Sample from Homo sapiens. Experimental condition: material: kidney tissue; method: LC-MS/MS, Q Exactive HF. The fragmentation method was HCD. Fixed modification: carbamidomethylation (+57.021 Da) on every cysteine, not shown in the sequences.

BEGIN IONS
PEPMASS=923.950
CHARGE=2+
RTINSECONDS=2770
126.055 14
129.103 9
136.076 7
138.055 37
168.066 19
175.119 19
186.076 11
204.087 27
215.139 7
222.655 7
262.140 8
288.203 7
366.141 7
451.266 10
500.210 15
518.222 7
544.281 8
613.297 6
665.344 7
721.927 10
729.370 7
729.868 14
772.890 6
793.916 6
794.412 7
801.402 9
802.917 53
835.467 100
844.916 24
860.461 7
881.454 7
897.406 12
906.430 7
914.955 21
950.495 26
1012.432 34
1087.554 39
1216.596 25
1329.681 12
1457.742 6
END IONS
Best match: SASGSGALEHDPSSIYLR
Probability correct: 99%
Explained intensity: 58%
Protein: HEAT repeat-containing protein 5B (HEATR5B, Q9P2D3)
Protein positions: 746-763
Residues whose order the peaks leave open: S1-A2, G6-A7, P12-I15
Assignments:
136.076 immonium Y
175.119 y1
288.203 y2
451.266 y3
500.210 b7-H2O
518.222 b7
544.281 y9^2+
613.297 b8-H2O
665.344 y11^2+
729.370 y13^2+
772.890 y14^2+
801.402 y15^2+
835.467 y7
844.916 y16^2+
897.406 b10
950.495 y8
1012.432 b11
1087.554 y9
1216.596 y10
1329.681 y11
1457.742 y13